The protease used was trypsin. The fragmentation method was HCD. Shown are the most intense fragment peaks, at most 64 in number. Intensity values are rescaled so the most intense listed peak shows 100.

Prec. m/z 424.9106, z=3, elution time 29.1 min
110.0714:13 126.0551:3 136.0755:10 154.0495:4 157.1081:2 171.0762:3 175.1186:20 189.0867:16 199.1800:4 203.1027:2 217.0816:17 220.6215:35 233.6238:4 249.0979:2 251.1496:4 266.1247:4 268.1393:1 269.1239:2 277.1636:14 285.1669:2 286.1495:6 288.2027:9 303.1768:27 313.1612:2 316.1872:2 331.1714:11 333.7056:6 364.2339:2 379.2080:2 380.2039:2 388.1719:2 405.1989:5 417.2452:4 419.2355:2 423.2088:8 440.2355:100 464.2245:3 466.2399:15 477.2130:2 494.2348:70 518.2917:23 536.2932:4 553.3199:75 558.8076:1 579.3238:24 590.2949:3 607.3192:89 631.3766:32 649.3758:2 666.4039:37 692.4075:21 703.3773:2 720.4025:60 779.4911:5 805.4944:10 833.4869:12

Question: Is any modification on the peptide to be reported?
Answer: No reportable modification.

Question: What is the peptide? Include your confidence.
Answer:
1. RSSYLLIHQR	firm, 99%

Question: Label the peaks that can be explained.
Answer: {"y1": 175.12, "y2": 303.18, "y3": 440.24, "y3^2": 220.62, "y4": 553.32, "y4^2": 277.16, "y5": 666.40, "y5^2": 333.71, "y6": 779.49, "y9^2": 558.81, "b3": 331.17, "b4": 494.23, "b5": 607.32, "b6": 720.40, "b7": 833.49, "b7^2": 417.25, "y1-18": 157.11, "y2-18": 285.17, "y2-17": 286.15, "y3-17": 423.21, "y4-17": 536.29, "y5-17": 649.38, "b3-18": 313.16, "b4-17": 477.21, "b5-17": 590.29, "b6-17": 703.38, "a4": 466.24, "a5": 579.32, "a6": 692.41, "a7": 805.49, "precursor-17^3": 419.24, "internal IH": 251.15, "internal HQ": 266.12, "internal LIH": 364.23, "internal IHQ": 379.21, "immonium H": 110.07, "immonium Y": 136.08}

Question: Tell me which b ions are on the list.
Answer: b3, b4, b5, b6 and b7.